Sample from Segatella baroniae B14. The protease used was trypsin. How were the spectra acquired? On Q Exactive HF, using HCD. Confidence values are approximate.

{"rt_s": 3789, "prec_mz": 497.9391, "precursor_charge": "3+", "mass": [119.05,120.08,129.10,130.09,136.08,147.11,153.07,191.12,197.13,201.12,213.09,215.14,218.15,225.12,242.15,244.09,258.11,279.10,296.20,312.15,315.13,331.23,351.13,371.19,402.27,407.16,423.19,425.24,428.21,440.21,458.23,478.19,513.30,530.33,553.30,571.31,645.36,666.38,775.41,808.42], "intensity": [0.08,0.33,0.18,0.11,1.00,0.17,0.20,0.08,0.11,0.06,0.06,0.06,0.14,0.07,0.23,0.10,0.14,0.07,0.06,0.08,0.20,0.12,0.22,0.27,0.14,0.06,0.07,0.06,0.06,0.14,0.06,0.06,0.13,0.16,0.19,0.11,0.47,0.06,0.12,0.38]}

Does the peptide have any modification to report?
None to report.

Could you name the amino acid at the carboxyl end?
Lysine [K].

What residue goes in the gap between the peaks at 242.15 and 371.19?
Delta = 129.04; match: glutamate (E) (residue mass 129.04).

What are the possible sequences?
IQELSIYDQALAK
Confidence in the match: secure
Other contenders: n/a

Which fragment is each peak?
- y1, 147.11
- y2, 218.15
- y3, 331.23
- y4, 402.27
- y5, 530.33
- y6, 645.36
- y7, 808.42
- b2, 242.15
- b3, 371.19
- b5, 571.31
- y1-H2O, 129.10
- y1-NH3, 130.09
- y2-NH3, 201.12
- y5-NH3, 513.30
- b2-NH3, 225.12
- b5-H2O, 553.30
- b6-H2O, 666.38
- internal DQ, 244.09
- internal QE, 258.11
- internal YD, 279.10
- internal DQA, 315.13
- internal YDQ, 407.16
- internal DQAL, 428.21
- internal QELS, 458.23
- internal YDQA, 478.19
- imm Y, 136.08